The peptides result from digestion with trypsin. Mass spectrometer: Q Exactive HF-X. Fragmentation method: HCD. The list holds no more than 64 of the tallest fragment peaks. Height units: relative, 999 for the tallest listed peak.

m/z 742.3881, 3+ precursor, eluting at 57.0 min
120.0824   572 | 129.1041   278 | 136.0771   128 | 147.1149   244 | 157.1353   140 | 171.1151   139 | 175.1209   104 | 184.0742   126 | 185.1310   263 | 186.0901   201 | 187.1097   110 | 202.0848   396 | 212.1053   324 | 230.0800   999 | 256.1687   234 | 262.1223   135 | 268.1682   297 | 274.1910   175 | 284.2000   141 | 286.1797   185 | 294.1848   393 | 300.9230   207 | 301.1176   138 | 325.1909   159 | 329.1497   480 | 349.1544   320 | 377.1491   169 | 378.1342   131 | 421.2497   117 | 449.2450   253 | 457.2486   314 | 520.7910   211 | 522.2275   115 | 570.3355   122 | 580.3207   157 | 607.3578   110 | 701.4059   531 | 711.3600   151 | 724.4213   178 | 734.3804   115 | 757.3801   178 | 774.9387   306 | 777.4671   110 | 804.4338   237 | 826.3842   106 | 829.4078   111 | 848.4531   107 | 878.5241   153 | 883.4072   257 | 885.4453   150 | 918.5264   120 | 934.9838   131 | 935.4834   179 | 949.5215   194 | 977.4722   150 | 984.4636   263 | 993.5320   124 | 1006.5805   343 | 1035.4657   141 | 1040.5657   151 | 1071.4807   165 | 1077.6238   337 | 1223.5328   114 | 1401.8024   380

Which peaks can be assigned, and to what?
b2 at 230.0800, imm F at 120.0824, y14++ at 701.4059, b3 at 329.1497, a2 at 202.0848, y14 at 1401.8024, y10 at 1006.5805, y11 at 1077.6238, int SNF at 349.1544, y15++ at 774.9387, y1-H2O at 129.1041, y1 at 147.1149, int PNI at 325.1909, y8 at 878.5241, b9 at 1035.4657, y7 at 777.4671, y5 at 607.3578

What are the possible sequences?
1) NDVSNFFPNIAGATAVANFKK [90%]

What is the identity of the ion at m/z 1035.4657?
The signal at m/z 1035.4657 corresponds to b9, namely the first 9 residues (NDVSNFFPN), charge 1+.

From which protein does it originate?
CamS family sex pheromone protein (KII88_06950, A0AB35G0G3, Leuconostoc gelidum), residues 290 to 310; number of other genes with the same peptide: 2.